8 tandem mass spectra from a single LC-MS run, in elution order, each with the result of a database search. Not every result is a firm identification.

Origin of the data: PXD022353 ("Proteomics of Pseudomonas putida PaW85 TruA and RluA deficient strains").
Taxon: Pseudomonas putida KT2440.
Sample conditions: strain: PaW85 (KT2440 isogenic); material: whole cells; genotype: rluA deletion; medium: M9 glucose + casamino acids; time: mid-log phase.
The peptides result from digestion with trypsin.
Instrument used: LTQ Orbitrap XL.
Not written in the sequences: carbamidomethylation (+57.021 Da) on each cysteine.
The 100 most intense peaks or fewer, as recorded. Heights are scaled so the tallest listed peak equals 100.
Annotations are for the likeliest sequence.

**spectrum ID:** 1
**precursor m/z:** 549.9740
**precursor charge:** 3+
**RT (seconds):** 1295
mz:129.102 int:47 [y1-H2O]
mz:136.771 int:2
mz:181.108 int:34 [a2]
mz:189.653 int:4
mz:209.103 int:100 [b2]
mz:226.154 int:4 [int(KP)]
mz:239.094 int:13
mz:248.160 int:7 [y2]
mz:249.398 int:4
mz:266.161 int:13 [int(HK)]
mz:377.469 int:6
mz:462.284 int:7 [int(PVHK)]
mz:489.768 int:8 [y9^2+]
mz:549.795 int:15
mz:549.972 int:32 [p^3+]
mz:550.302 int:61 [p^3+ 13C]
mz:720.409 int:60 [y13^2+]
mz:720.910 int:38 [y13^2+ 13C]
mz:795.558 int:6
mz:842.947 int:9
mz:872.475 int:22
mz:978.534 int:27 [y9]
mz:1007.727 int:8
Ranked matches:
1. HAPVHKPAHKPAETK (60%)

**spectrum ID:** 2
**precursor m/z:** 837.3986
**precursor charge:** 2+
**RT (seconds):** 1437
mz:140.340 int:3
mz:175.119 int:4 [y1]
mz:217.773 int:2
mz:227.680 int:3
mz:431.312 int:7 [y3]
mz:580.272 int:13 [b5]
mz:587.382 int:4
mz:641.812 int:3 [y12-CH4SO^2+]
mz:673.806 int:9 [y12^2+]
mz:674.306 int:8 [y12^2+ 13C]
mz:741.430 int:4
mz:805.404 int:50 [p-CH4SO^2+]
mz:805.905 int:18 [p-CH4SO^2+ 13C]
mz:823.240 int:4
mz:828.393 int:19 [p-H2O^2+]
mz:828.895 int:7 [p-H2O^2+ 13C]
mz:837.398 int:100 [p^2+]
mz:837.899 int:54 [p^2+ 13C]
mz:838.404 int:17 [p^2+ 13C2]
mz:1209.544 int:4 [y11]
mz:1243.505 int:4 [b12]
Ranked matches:
1. VIDHDGAGSM(+15.99)EDKKR (90%)
Elemental formula: C67H112N22O26S
Monoisotopic mass: 1672.7839 Da
Error: -0.7 ppm
Bond coverage: 5 of 14
Residues the ladder does not order: V1-D3, G6-D12

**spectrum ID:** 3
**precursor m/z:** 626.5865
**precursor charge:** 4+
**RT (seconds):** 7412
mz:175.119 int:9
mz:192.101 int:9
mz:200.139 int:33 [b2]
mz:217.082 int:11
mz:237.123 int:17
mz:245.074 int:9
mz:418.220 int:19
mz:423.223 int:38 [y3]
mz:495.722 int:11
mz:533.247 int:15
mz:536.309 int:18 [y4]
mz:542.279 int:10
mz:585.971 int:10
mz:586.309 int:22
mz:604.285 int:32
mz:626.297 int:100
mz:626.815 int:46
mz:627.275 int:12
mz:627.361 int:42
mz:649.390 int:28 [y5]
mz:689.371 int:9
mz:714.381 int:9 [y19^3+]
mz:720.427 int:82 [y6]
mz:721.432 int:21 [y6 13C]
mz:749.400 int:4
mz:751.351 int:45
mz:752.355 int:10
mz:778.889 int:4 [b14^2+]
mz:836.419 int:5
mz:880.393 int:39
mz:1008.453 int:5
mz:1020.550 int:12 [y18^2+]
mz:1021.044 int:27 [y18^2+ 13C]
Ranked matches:
1. AKYTGTEQQHLKGNNIALIFEK (90%)
Elemental formula: C112H179N31O34
Monoisotopic mass: 2502.3231 Da
Error: -2.5 ppm
Bond coverage: 8 of 21
Residues the ladder does not order: A1-K2, G5-N14, N15-I16, F20-K22
Probably co-isolated: DEQEFADGWR (2+, m/z 626.76): y1 175.12, b2 245.07, y3 418.22, y4 533.25, y5 604.29, y6 751.35, y7 880.39, y8 1008.45

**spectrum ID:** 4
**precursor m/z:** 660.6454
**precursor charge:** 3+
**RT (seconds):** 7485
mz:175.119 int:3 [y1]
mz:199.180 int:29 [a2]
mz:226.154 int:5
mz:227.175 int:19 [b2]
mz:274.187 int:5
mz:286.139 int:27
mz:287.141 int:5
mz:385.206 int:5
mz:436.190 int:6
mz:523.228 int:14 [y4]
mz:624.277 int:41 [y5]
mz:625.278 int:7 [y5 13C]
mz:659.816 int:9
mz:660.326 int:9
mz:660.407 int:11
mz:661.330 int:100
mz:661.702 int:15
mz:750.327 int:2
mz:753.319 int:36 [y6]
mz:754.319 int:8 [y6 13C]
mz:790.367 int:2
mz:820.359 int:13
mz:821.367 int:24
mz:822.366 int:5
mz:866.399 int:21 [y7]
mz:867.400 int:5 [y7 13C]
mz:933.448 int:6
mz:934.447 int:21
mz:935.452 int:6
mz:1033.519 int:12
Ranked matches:
1. LILEDEDGTQLETSCTR (90%)
Elemental formula: C80H134N22O34S
Monoisotopic mass: 1978.9154 Da
Error: -0.5 ppm
Bond coverage: 6 of 16
Residues the ladder does not order: L3-Q10, S14-T16

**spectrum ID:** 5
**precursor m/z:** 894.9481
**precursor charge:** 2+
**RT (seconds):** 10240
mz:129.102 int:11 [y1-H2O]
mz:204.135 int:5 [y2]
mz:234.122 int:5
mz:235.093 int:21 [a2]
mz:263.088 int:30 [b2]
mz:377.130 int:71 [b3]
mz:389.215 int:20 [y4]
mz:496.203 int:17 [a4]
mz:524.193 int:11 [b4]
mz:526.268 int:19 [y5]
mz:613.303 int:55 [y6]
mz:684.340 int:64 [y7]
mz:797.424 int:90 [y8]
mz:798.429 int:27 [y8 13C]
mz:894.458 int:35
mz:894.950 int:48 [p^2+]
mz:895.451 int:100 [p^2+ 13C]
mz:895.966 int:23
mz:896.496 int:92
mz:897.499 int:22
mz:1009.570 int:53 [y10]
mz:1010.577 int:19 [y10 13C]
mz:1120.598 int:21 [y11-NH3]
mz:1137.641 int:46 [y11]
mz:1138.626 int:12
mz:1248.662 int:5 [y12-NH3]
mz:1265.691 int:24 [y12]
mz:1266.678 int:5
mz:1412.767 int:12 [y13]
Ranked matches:
1. MMNFQQLVLASHNAGK (99%)
Elemental formula: C77H125N23O22S2
Monoisotopic mass: 1787.8811 Da
Error: +0.3 ppm
Bond coverage: 11 of 15
Residues the ladder does not order: L7-V8, N13-A14, G15-K16

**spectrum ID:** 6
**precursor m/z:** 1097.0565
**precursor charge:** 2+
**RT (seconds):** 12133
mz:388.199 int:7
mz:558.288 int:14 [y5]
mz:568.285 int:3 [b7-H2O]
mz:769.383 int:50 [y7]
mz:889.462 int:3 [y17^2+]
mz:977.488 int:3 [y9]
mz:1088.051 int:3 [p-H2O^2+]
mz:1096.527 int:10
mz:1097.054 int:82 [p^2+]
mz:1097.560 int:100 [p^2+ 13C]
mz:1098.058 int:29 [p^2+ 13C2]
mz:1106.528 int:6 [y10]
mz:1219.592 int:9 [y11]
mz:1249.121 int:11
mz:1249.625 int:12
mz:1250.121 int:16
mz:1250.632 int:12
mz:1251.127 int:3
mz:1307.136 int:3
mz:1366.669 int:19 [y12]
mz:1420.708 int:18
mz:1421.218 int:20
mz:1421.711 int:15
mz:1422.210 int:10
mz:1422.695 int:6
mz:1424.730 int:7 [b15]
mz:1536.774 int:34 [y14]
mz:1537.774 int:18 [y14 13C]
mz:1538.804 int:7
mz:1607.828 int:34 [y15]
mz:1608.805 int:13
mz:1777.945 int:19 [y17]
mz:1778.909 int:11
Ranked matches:
1. AGMGVGLAGLFLEAHPNPDQAK (90%)
Elemental formula: C97H153N27O29S
Monoisotopic mass: 2192.1048 Da
Error: -2.9 ppm
Bond coverage: 9 of 21
Residues the ladder does not order: A1-V5, G6-L7, G9-L10, A14-H15, P16-N17, P18-K22

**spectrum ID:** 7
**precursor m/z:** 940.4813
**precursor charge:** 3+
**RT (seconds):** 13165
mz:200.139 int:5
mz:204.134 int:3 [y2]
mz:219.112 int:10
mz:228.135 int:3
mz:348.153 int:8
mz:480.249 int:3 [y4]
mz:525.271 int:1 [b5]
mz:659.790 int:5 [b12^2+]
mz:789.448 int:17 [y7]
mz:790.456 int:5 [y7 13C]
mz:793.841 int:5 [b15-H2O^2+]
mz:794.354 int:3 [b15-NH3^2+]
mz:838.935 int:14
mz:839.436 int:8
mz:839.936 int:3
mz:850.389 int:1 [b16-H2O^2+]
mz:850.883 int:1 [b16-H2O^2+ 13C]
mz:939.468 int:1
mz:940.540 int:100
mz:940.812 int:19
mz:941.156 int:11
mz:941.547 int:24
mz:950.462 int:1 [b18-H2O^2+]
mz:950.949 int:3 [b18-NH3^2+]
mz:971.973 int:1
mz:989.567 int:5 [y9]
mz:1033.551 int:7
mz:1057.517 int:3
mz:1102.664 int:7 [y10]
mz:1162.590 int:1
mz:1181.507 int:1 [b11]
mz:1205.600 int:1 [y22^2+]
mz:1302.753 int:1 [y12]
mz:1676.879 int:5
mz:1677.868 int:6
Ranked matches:
1. (-17.03)-QGIKDYYGSADHAQSILSIPIVFEGK (90%)
Elemental formula: C129H195N31O40
Monoisotopic mass: 2818.4178 Da
Error: +1.5 ppm
Bond coverage: 10 of 25
Residues the ladder does not order: Q1-K4, Y6-D11, A13-Q14, S15-I16, S18-I19, P20-V22, F23-E24, G25-K26

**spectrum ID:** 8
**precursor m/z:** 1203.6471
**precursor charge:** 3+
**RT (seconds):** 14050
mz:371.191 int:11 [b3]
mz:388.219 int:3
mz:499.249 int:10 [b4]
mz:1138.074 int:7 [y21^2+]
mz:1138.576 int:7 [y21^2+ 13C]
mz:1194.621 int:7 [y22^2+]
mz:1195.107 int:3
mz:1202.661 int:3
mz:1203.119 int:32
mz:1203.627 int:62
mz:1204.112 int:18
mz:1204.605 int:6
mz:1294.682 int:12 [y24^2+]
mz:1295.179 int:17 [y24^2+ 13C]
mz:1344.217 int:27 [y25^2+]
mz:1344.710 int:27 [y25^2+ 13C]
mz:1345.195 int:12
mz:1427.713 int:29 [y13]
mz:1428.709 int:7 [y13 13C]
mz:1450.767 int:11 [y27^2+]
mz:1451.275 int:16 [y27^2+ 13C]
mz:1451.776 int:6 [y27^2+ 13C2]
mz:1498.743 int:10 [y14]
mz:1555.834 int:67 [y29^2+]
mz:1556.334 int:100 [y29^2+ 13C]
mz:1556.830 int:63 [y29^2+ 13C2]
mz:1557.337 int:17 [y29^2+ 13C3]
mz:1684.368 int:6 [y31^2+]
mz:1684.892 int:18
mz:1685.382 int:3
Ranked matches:
1. LQEQPINVVSILGIDYSIKAPEGQEETLAQAVR (90%)
Elemental formula: C159H262N42O53
Monoisotopic mass: 3607.9097 Da
Error: +2.7 ppm
Bond coverage: 10 of 32
Residues the ladder does not order: L1-Q2, P5-I6, N7-V8, S10-I11, G13-K19, P21-R33